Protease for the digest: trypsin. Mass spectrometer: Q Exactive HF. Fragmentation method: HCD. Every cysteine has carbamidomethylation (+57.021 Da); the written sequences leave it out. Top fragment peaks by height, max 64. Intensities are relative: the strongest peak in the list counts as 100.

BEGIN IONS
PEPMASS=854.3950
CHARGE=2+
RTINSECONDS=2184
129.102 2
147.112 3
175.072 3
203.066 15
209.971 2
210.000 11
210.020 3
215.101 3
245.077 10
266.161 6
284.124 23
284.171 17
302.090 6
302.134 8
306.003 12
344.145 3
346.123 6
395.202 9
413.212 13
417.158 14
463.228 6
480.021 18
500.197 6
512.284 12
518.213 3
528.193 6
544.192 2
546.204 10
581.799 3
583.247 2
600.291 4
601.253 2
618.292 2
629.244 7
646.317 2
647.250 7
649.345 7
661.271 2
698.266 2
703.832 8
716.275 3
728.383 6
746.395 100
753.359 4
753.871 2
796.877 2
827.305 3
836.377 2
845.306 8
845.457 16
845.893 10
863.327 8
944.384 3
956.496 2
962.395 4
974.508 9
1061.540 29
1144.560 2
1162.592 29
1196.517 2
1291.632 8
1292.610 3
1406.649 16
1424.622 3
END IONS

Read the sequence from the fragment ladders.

In neutral form, the 2+ precursor at m/z 854.3950 has a mass of 1706.775 Da.

y ladder as read from the C-terminus, with water plus a proton (19.018) as the base:
y1 147.112: +128.094 = K
y2 284.171: +137.059 = H
y3 413.212: +129.041 = E
y4 512.284: +99.072 = V
y5 649.345: +137.061 = H
y6 746.395: +97.050 = P
y7 845.457: +99.062 = V
y8 974.508: +129.051 = E
y9 1061.540: +87.032 = S
y10 1162.592: +101.052 = T
y11 1291.632: +129.040 = E
y12 1406.649: +115.017 = D
Last y ion to MH+: 301.13 = a gap that this step does not resolve

b ions, from the N-terminus, starting at a proton (1.007):
b2 203.066: +202.059 = a gap consistent with A + M, or D + S
b3 302.134: +99.068 = V
b4 417.158: +115.024 = D
b5 546.204: +129.046 = E
b6 647.250: +101.046 = T
b8 863.327: +216.077 = a gap consistent with D + T, or E + S
b9 962.395: +99.068 = V
b11 1196.517: +234.122 = a gap consistent with H + P
b13 1424.622: +228.105 = a gap consistent with D + L/I, or E + V, or M + P, or N + N
Delta mass, final b ion to full peptide (MH+ minus water): 265.15 = a gap consistent with H + K

Reading, N- to C-terminus: {202.059}VDETSEVPHVEHK (unresolved stretches are given as masses).

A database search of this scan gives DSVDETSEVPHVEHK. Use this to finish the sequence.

Gap 202.059 -> DS (202.059)
Total: 1706.775 Da calculated, 1706.775 Da from the precursor.

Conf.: almost certain, 99%
Fragment annotation:
m/z 147.112: y(1)
m/z 284.171: y(2)
m/z 413.212: y(3)
m/z 512.284: y(4)
m/z 649.345: y(5)
m/z 746.395: y(6)
m/z 845.457: y(7)
m/z 974.508: y(8)
m/z 1061.540: y(9)
m/z 1162.592: y(10)
m/z 581.799: y(10)²⁺
m/z 1291.632: y(11)
m/z 646.317: y(11)²⁺
m/z 1406.649: y(12)
m/z 703.832: y(12)²⁺
m/z 753.359: y(13)²⁺
m/z 796.877: y(14)²⁺
m/z 203.066: b(2)
m/z 302.134: b(3)
m/z 417.158: b(4)
m/z 546.204: b(5)
m/z 647.250: b(6)
m/z 863.327: b(8)
m/z 962.395: b(9)
m/z 1196.517: b(11)
m/z 1424.622: b(13)
m/z 129.102: y(1)-H2O
m/z 266.161: y(2)-H2O
m/z 395.202: y(3)-H2O
m/z 728.383: y(6)-H2O
m/z 956.496: y(8)-H2O
m/z 1144.560: y(10)-H2O
m/z 284.124: b(3)-H2O
m/z 528.193: b(5)-H2O
m/z 629.244: b(6)-H2O
m/z 716.275: b(7)-H2O
m/z 845.306: b(8)-H2O
m/z 944.384: b(9)-H2O
m/z 175.072: a(2)
m/z 518.213: a(5)
m/z 845.893: prec-NH3²⁺
m/z 215.101: internal VD
m/z 245.077: internal DE
m/z 344.145: internal VDE
m/z 346.123: internal DET
m/z 463.228: internal EVPH
m/z 600.291: internal PHVEH